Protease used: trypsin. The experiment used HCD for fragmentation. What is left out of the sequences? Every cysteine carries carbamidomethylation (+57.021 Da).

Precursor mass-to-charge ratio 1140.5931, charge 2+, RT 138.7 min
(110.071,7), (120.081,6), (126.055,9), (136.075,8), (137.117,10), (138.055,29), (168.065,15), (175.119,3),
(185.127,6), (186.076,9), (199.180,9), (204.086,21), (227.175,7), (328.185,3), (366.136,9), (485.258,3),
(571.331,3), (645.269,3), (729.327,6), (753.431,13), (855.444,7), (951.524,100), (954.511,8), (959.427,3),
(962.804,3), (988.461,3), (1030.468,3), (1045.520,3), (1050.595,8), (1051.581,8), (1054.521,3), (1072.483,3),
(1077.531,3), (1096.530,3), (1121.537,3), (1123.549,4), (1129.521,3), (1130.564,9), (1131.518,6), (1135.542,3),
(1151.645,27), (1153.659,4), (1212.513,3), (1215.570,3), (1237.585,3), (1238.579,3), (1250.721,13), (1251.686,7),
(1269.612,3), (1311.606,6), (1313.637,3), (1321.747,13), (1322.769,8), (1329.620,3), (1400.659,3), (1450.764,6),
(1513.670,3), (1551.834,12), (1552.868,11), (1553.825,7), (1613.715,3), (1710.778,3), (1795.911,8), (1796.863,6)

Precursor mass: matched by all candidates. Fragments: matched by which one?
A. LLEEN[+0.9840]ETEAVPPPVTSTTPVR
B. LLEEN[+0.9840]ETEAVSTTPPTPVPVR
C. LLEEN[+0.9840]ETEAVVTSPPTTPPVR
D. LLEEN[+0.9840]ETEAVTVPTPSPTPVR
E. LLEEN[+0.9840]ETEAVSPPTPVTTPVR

Final answer: D, LLEEN[+0.9840]ETEAVTVPTPSPTPVR.

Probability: 99%
Annotation: 175.119 (y1); 199.180 (a2); 227.175 (b2); 485.258 (b4); 729.327 (b6); 753.431 (y7); 951.524 (y9); 959.427 (b8); 1030.468 (b9); 1050.595 (y10); 1129.521 (b10); 1151.645 (y11); 1250.721 (y12); 1311.606 (b12-H2O); 1321.747 (y13); 1329.620 (b12); 1450.764 (y14); 1551.834 (y15); 1795.911 (y17)